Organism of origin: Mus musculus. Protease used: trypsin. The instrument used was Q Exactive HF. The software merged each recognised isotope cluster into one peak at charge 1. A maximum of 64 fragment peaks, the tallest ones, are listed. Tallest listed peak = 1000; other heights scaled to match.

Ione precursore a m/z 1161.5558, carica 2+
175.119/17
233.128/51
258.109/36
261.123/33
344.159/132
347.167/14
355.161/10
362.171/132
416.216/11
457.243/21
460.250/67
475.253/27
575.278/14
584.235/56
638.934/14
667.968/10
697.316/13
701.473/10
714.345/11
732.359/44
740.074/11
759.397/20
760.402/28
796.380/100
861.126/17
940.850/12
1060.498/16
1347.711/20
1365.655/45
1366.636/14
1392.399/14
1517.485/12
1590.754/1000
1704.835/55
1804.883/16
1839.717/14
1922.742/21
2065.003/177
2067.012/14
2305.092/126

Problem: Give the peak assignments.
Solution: {"175.119": "y1", "347.167": "y3", "460.250": "y4", "575.278": "y5", "759.397": "y7", "1060.498": "y9", "1590.754": "y14", "1804.883": "y16", "2065.003": "y18", "258.109": "b2", "355.161": "b3", "732.359": "b6", "714.345": "b6-H2O", "233.128": "internal PY-CO", "261.123": "internal PY", "344.159": "internal PYT-H2O", "362.171": "internal PYT", "475.253": "internal PYTL"}

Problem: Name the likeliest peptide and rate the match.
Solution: QEPYTLPQGFTWDALDLGDR
Est. probability: 0.99
Runners-up: none